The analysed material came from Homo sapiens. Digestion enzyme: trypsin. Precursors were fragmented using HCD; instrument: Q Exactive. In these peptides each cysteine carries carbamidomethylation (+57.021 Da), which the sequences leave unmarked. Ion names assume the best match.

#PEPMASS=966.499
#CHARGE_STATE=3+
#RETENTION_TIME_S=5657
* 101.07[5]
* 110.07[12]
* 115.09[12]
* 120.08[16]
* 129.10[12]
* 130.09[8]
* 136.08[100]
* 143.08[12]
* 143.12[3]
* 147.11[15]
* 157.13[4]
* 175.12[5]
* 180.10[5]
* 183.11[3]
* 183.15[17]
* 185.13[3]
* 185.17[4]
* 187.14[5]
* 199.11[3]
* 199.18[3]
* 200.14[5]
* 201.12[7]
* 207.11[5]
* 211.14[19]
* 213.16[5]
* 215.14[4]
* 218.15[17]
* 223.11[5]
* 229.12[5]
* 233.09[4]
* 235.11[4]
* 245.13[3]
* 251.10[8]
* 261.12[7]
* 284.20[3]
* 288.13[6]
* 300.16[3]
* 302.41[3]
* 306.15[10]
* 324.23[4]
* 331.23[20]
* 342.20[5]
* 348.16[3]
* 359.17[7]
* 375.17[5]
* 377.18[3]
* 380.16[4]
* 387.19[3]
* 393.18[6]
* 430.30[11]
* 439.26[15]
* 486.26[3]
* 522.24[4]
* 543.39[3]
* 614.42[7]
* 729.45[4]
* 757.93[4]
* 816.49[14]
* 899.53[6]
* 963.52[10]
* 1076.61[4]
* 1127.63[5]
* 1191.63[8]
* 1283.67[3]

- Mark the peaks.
  147.11: y1 +K; 218.15: y2 +A; 331.23: y3 +L; 430.30: y4 +V; 543.39: y5 +L; 614.42: y6 +A; 729.45: y7 +D; 816.49: y8 +S; 963.52: y9 +M(ox); 1076.61: y10 +L; 1191.63: y11 +D; 757.93: y14²⁺ +PLL; 143.08: b2 +AA; 306.15: b3 +Y; 393.18: b4 +S; 129.10: y1-H2O; 130.09: y1-NH3; 200.14: y2-H2O; 201.12: y2-NH3; 899.53: y9-CH4SO; 1127.63: y11-CH4SO; 288.13: b3-H2O; 375.17: b4-H2O; 522.24: b5-H2O; 115.09: a2; 157.13: int(AL-CO); 183.15: int(PL-CO); 185.13: int(AL); 185.17: int(LV-CO); 199.11: int(TP); 207.11: int(AY-CO); 211.14: int(PL); 213.16: int(LV); 223.11: int(YS-CO); 229.12: int(LD); 233.09: int(YS-H2O); 235.11: int(AY); 251.10: int(YS); 284.20: int(ALV); 300.16: int(DAL); 324.23: int(PLL); 342.20: int(LLD); 377.18: int(YNV); 387.19: int(SDAL); 439.26: int(PLLD); 101.07: immonium Q; 110.07: immonium H; 120.08: immonium F; 136.08: immonium Y

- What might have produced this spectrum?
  {"AAYSFYNVHTQTPLLDLM(ox)SDALVLAK": "99%"}

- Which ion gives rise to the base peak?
  The peak at m/z 136.08 is assigned to immonium Y, which represents the immonium ion of tyrosine.

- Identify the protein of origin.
  Glycylpeptide N-tetradecanoyltransferase 1 (NMT1, P30419), residues 418 to 443.

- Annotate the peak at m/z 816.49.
  The ion y8 gives the peak at m/z 816.49; it corresponds to the last 8 residues (SDALVLAK), charge 1+.